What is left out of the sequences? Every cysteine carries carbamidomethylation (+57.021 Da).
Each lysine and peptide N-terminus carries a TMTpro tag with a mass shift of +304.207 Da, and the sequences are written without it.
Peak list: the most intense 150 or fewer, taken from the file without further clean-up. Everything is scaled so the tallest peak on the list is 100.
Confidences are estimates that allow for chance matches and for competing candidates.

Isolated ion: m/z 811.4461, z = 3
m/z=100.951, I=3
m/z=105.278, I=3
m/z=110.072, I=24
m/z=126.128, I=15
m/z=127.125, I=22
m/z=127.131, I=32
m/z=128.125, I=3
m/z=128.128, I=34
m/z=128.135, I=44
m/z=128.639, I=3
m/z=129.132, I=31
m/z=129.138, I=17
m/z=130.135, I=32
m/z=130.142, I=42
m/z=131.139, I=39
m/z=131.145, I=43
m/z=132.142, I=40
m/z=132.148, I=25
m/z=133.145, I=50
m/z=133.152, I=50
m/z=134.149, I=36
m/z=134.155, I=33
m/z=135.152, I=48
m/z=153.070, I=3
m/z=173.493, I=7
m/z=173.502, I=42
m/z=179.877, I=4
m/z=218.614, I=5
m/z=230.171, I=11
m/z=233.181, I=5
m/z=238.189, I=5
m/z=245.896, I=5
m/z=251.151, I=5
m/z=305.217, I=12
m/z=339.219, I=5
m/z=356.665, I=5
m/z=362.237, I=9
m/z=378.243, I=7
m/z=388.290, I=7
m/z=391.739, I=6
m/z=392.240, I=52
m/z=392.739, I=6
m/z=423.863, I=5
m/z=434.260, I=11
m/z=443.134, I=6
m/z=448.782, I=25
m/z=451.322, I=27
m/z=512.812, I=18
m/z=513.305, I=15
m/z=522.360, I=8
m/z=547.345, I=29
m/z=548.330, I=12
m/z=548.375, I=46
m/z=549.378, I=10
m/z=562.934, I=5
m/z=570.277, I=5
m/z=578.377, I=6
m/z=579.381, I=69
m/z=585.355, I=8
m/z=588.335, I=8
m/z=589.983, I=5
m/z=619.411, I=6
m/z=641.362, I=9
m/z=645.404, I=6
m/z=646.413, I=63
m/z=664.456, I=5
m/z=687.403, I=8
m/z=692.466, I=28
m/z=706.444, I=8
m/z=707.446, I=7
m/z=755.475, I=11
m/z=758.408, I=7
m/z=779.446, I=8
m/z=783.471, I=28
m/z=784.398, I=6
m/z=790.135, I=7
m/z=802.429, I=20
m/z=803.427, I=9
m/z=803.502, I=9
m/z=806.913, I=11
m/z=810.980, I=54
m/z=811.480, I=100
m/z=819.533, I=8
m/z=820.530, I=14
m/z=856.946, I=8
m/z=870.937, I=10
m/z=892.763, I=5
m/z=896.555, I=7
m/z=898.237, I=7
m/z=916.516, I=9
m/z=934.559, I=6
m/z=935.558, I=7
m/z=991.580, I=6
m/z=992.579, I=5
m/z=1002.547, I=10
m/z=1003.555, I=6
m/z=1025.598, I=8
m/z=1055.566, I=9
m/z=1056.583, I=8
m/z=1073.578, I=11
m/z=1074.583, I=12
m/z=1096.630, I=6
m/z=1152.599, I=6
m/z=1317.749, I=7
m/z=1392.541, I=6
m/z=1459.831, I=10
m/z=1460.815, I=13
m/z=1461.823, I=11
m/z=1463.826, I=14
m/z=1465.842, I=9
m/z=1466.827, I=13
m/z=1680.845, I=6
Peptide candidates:
* EIVHIQ(+0.98)AGQCGNQIGAK - about even
* EIVHLQ(+0.98)AGQCGNQIGAK - about even
* EIVHIQAGQ(+0.98)CGNQIGAK - less likely
Annotated peaks (best match): 110.072 (immonium H), 126.128 (reporter ion), 127.125 (reporter ion), 127.131 (reporter ion), 128.125 (reporter ion), 128.128 (reporter ion), 128.135 (reporter ion), 129.132 (reporter ion), 129.138 (reporter ion), 130.135 (reporter ion), 130.142 (reporter ion), 131.139 (reporter ion), 131.145 (reporter ion), 132.142 (reporter ion), 132.148 (reporter ion), 133.145 (reporter ion), 133.152 (reporter ion), 134.149 (reporter ion), 134.155 (reporter ion), 135.152 (reporter ion), 251.151 (int HI), 305.217 (tag ion), 392.240 (b4^2+), 392.739 (b4^2+ isotope), 434.260 (b1), 448.782 (b5^2+), 451.322 (y1), 513.305 (b6^2+), 522.360 (y2), 547.345 (b2), 579.381 (y3), 641.362 (b9^2+), 646.413 (b3), 692.466 (y4), 755.475 (a4), 783.471 (b4), 803.502 (y5-NH3), 806.913 (b12^2+), 820.530 (y5), 870.937 (b13^2+), 896.555 (b5), 934.559 (y6), 991.580 (y7), 992.579 (y7 isotope), 1025.598 (b6), 1096.630 (b7)

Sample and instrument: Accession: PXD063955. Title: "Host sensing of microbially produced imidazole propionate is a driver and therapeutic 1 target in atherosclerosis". Organism(s): Mus musculus. Protein digestion was performed with trypsin. For these measurements the instrument was Orbitrap Fusion and fragmentation was done by HCD.